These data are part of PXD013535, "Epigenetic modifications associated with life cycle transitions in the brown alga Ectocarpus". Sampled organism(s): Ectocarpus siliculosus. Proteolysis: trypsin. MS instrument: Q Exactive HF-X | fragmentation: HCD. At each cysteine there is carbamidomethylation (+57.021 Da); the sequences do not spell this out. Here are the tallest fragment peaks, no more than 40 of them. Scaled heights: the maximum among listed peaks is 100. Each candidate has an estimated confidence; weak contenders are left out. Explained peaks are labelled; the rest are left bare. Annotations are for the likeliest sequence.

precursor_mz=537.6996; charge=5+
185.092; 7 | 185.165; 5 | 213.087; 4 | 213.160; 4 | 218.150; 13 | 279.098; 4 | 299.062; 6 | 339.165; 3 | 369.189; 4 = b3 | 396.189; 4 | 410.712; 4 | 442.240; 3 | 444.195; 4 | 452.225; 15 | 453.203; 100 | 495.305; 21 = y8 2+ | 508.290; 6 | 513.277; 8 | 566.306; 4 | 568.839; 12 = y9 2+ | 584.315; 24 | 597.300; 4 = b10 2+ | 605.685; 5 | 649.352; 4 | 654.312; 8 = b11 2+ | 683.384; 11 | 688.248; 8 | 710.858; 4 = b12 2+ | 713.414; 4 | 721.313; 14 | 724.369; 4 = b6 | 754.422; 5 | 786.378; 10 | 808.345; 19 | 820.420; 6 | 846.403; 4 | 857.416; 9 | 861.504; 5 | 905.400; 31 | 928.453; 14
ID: RPDVQQFHNANIKFPLTHRLPR
Assignment confidence: 0.90
Matched intensity: 14%
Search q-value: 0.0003
Measured neutral mass: 2683.462 Da
Order not fixed by the main ion series: R1-D3, V4-Q6, F7-A10, P15-R22